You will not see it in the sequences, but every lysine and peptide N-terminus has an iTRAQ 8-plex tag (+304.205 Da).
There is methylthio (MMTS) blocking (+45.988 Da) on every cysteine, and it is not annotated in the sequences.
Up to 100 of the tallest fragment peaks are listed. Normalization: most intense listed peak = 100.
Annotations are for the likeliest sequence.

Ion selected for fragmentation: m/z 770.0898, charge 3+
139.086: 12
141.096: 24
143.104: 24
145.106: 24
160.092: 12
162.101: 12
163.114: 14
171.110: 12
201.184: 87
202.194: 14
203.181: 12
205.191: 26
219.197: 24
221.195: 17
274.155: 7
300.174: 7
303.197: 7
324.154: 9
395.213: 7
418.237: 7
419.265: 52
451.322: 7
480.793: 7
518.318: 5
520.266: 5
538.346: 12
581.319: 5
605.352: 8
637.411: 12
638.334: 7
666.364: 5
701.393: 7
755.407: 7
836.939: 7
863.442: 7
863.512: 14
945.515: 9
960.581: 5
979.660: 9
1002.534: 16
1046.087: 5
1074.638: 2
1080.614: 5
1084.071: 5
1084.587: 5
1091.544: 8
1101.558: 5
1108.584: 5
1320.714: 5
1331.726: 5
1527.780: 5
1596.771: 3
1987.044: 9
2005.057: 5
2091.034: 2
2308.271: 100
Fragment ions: y1 451.322, y2 538.346, y3 637.411, y5 863.512, y6 960.581, y6^2 480.793, y14^2 945.515, b2 518.318, b3 605.352, b5 863.442, b7 1091.544
Match: NVSEELDRTPPEVSK [0.90]
Modified residues: only the fixed ones | Formula: C85[13C]14H166N26[15N]2O34 | Calculated mass: 2307.2532 Da | Precursor error: -2.4 ppm | Backbone bonds with an ion: 10 of 14 | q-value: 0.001 | Organism: Homo sapiens | Observed mass: 2307.248 Da | Residues whose order the peaks leave open: L6-D7, R8-T9, P11-E12

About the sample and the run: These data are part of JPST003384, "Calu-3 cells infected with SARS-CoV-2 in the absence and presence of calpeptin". The biological source of the sample is Homo sapiens. Experimental condition: strain: Calu-3; material: cells. Digest: trypsin. Spectra were acquired on TripleTOF 5600.